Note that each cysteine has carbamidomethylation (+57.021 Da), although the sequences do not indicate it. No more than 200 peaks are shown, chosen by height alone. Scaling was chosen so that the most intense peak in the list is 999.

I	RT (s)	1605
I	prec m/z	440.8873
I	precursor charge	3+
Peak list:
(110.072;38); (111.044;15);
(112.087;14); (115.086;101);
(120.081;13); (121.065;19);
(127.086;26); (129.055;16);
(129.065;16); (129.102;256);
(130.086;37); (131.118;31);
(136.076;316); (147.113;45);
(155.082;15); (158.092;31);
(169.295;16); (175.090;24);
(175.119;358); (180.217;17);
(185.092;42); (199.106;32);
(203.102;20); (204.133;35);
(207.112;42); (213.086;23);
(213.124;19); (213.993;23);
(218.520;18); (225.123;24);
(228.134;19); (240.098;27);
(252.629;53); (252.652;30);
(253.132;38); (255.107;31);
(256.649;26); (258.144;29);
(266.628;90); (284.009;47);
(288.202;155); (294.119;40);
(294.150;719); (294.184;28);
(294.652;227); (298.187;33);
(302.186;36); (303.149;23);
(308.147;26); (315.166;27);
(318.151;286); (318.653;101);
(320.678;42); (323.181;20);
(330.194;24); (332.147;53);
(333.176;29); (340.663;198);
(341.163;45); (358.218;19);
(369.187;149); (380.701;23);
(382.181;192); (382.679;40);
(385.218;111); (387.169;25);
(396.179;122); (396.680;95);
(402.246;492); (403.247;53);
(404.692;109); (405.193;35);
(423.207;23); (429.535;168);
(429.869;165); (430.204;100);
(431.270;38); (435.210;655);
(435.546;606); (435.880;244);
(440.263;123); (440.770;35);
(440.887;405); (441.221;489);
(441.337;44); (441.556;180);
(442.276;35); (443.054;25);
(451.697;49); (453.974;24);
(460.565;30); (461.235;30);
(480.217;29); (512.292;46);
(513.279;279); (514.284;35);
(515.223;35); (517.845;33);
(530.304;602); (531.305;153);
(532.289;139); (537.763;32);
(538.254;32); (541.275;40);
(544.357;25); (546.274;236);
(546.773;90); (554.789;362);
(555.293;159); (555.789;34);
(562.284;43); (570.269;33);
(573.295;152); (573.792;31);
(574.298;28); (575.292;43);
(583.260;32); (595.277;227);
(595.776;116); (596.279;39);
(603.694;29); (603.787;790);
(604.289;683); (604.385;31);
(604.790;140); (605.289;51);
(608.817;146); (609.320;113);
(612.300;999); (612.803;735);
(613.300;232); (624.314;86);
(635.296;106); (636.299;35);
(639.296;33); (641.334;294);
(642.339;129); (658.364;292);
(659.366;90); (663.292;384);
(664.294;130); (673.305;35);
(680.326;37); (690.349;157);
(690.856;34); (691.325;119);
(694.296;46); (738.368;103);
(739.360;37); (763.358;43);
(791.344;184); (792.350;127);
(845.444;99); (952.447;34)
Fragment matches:
175.119: y1
288.202: y2
402.246: y3
530.304: y4
658.364: y5
554.789: y8²⁺
612.300: y9²⁺
213.086: b2
369.187: b3
266.628: b4²⁺
663.292: b5
332.147: b5²⁺
791.344: b6
396.179: b6²⁺
158.092: y1-NH3
385.218: y3-NH3
512.292: y4-H2O
513.279: y4-NH3
641.334: y5-NH3
546.274: y8-NH3²⁺
603.787: y9-NH3²⁺
515.223: b4-NH3
387.169: b6-H2O²⁺
451.697: b7-NH3²⁺
185.092: a2
635.296: a5
763.358: a6
435.210: precursor-NH3³⁺
440.887: precursor³⁺
228.134: internal NI
112.087: immonium R-NH3
136.076: immonium Y
396.680: b6²⁺ iso1
403.247: y3 iso1
435.546: precursor-NH3³⁺ iso1
435.880: precursor-NH3³⁺ iso2
441.221: precursor³⁺ iso1
441.556: precursor³⁺ iso2
514.284: y4-NH3 iso1
531.305: y4 iso1
546.773: y8-NH3²⁺ iso1
555.293: y8²⁺ iso1
555.789: y8²⁺ iso2
604.289: y9-NH3²⁺ iso1
604.790: y9-NH3²⁺ iso2
605.289: y9-NH3²⁺ iso3
612.803: y9²⁺ iso1
613.300: y9²⁺ iso2
636.299: a5 iso1
642.339: y5-NH3 iso1
659.366: y5 iso1
664.294: b5 iso1
792.350: b6 iso1
Ranked matches:
- PDRYMQQNIR [secure, 99%]
Mods: none
Elemental formula: C55H89N19O17S
Theoretical neutral mass: 1319.6405 Da
Mass error: -0.3 ppm
From protein: Cadherin-2 (CDH2, P19022)
Taxon: Homo sapiens
Neutral mass: 1319.640 Da

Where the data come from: The sample is from Homo sapiens. Fragmentation technique: HCD.